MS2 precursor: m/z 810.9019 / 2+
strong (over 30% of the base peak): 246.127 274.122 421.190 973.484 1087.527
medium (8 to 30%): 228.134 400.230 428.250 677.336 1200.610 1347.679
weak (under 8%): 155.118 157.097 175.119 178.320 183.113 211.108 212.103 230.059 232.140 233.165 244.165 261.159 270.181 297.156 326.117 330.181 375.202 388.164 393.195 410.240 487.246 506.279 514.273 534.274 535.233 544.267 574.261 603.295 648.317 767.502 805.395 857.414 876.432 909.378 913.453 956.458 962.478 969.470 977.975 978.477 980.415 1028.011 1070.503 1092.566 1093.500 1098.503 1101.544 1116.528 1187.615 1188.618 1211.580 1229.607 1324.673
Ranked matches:
1) C[Carbamidomethyl]LFINPAQYNPAGR	firm, 99%
PTMs: carbamidomethylation on C1 | Calculated monoisotopic mass: 1619.7878 Da | Mass error: +0.9 ppm | Share of listed intensity explained: 81% | Bonds covered: 11 of 13 | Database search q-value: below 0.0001 | Neutral mass: 1619.789 Da | Residues the ladder does not order: C1-L2, P11-A12
Peak labels: 175.119 is y1+, 232.140 is y2+, 400.230 is y4+, 514.273 is y5+, 677.336 is y6+, 805.395 is y7+, 876.432 is y8+, 973.484 is y9+, 487.246 is y9++, 1087.527 is y10+, 544.267 is y10++, 1200.610 is y11+, 1347.679 is y12+, 274.122 is b2+, 421.190 is b3+, 534.274 is b4+, 648.317 is b5+, 956.458 is y9-NH3+, 1070.503 is y10-NH3+, 246.127 is a2+, 393.195 is a3+, 506.279 is a4+, 212.103 is internal-NP, 228.134 is internal-IN, 233.165 is internal-LF-CO, 261.159 is internal-LF, 297.156 is internal-PAQ, 375.202 is internal-FIN, 574.261 is internal-PAQYN

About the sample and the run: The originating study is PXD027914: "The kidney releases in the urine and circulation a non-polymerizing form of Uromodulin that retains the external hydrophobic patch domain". Sample details: organism: Homo sapiens; method: Orbitrap Fusion Lumos, trypsin digest, EThcD. The proteins were cleaved with trypsin. These are HCD spectra.